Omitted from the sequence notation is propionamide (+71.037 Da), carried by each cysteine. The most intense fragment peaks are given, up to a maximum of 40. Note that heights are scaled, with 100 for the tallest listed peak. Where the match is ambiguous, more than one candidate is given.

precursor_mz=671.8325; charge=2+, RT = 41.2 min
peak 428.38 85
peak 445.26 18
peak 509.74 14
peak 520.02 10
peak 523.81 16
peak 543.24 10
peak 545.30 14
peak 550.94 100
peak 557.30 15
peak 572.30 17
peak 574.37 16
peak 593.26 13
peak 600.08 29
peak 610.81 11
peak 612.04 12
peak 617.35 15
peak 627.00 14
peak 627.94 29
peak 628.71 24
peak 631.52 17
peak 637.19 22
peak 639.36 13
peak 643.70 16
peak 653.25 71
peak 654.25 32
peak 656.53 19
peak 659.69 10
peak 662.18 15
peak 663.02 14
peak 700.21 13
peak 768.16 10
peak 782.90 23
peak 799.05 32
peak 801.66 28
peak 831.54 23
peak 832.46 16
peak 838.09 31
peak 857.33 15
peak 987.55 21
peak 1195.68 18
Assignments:
428.38 y(4)
557.30 y(5) +E
801.66 y(7) +ED
987.55 y(9) +GE
550.94 y(10)++ +L
1195.68 y(11)-H2O
Suggested sequence: EILGEEDEPVGR (prob. 90%)
Modifications: none
Chemical formula: C56H91N15O23
Calculated mass: 1341.6412 Da
Precursor mass error: +6.9 ppm
Bond coverage: 5 of 11
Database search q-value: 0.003
Source protein: YicC family protein (CPZ25_006725, A0A4P9C8D9)
Species: Eubacterium maltosivorans
Observed mass: 1341.650 Da

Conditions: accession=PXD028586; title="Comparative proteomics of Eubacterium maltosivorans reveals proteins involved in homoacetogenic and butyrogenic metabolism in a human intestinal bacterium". Organism(s): Eubacterium maltosivorans. Recorded for this sample: material: cells; time: late exponential phase. The proteins were cleaved with trypsin. Spectra were acquired by CID fragmentation; the instrument was LTQ Orbitrap. Fragment masses are of low resolution, good to about 0.5 m/z.